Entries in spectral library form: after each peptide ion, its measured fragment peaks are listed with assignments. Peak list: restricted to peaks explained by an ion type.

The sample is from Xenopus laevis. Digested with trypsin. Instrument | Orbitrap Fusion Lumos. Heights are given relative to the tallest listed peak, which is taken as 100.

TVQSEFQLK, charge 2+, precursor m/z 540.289
[101.071, 15] immonium Q
[102.055, 2] immonium E
[120.081, 4] immonium F
[129.102, 5] y1-18
[130.086, 2] y1-17
[147.113, 7] y1
[173.128, 100] a2
[198.087, 1] int. QS-18
[201.123, 23] b2
[216.098, 1] int. QS
[228.134, 2] int. VQ
[260.197, 5] y2
[276.134, 3] int. FQ
[329.182, 2] b3
[371.230, 1] y3-17
[388.256, 2] y3
[431.228, 2] y7-18^2+
[492.211, 1] int. QSEF
[535.323, 5] y4
[664.365, 1] y5
[751.395, 7] y6
[861.441, 2] y7-18
[862.429, 6] y7-17
[879.455, 6] y7
Estimated probability: 99%

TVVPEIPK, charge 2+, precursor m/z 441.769
[102.055, 3] immonium E
[129.102, 17] y1-18
[130.087, 4] y1-17
[147.113, 8] y1
[173.129, 100] a2
[197.130, 3] int. VP
[201.124, 54] b2
[226.155, 7] y2-18
[227.103, 13] int. PE
[244.166, 34] y2
[326.171, 5] int. VPE
[340.190, 6] int. PEI
[357.251, 4] y3
[583.347, 9] y5
[682.418, 9] y6
Estimated probability: 99%

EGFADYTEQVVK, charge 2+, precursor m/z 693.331
[101.071, 7] immonium Q
[102.055, 9] a1
[120.080, 100] immonium F
[129.102, 18] y1-18
[130.086, 13] y1-17
[136.075, 21] immonium Y
[147.113, 25] y1
[159.076, 6] a2
[169.060, 12] b2-18
[177.103, 6] int. GF-28
[187.071, 43] b2
[191.118, 13] int. FA-28
[205.098, 6] int. GF
[219.112, 5] int. FA
[228.133, 6] int. QV
[246.181, 11] y2
[316.129, 27] b3-18
[334.139, 21] b3
[345.251, 9] y3
[387.165, 11] b4-18
[502.191, 11] b5-18
[602.354, 6] y5
[703.398, 17] y6
[866.461, 16] y7
[981.478, 12] y8
[1052.535, 10] y9
Estimated probability: 99%

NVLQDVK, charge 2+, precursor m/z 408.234
[101.071, 3] immonium Q
[129.102, 20] y1-18
[130.086, 8] y1-17
[147.113, 22] y1
[185.165, 4] int. VL-28
[186.124, 100] a2
[213.160, 2] int. VL
[214.119, 18] b2
[228.170, 2] y2-18
[242.151, 9] int. LQ
[244.094, 5] int. QD
[246.182, 26] y2
[327.203, 2] b3
[343.160, 2] int. QDV
[343.201, 2] y3-18
[357.178, 10] int. LQD
[361.209, 6] y3
[471.258, 2] y4-18
[472.244, 5] y4-17
[489.268, 5] y4
[602.354, 15] y5
Estimated probability: 98%